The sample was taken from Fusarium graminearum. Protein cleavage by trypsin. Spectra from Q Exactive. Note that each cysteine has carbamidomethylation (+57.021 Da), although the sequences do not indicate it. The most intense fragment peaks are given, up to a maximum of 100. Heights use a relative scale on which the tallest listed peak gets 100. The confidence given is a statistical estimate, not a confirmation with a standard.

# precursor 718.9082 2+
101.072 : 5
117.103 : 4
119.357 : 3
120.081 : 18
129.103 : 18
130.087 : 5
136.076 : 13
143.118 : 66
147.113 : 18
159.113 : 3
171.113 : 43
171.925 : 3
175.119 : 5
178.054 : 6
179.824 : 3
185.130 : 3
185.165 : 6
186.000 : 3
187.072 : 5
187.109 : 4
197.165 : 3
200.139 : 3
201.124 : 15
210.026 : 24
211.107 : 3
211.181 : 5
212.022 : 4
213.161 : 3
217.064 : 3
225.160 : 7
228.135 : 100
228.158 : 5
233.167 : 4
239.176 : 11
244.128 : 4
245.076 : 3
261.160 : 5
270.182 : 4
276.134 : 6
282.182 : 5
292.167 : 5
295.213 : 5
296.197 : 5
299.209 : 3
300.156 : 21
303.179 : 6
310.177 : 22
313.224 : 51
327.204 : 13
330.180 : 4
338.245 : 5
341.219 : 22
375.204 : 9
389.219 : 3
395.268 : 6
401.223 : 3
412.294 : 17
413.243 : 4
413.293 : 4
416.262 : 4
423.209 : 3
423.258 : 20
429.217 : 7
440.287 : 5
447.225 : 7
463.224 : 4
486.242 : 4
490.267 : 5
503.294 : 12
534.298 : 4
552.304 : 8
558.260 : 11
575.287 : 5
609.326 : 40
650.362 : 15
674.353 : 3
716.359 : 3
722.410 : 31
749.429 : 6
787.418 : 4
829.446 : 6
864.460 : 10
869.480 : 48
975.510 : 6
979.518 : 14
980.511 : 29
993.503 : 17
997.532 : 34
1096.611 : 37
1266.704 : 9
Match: GLGLVQFIGELYK
Estimated confidence: 99%
Modified residues: none | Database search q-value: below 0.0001 | Residues whose order the peaks leave open: G1-L2
Ions assigned:
* 101.07 = imm(Q)
* 120.08 = imm(F)
* 129.10 = y1-18
* 130.09 = y1-17
* 136.08 = imm(Y)
* 143.12 = a2
* 147.11 = y1
* 171.11 = b2
* 185.17 = int(LV-28)
* 187.07 = int(GE)
* 200.14 = a3
* 213.16 = int(LV)
* 228.14 = b3
* 233.17 = int(FI-28)
* 261.16 = int(FI)
* 270.18 = int(GLV)
* 276.13 = int(QF)
* 292.17 = y2-18
* 300.16 = int(IGE)
* 310.18 = y2
* 313.22 = a4
* 341.22 = b4
* 375.20 = int(VQF)
* 389.22 = int(QFI)
* 412.29 = a5
* 413.24 = int(IGEL)
* 423.26 = y3
* 440.29 = b5
* 447.23 = int(FIGE)
* 490.27 = y8-18^2+
* 534.30 = y4-18
* 552.30 = y4
* 609.33 = y5
* 722.41 = y6
* 869.48 = y7
* 979.52 = y8-18
* 980.51 = y8-17
* 997.53 = y8
* 1096.61 = y9
* 1266.70 = y11
Likely also present: DLDKPFLM(ox)SVEDVFSIAGR [z=3] - y1 175.12, y3 303.18, y4 416.26, y5 503.29, y6 650.36, b6 716.36, y7 749.43, b7 829.45, y8 864.46, y9 993.50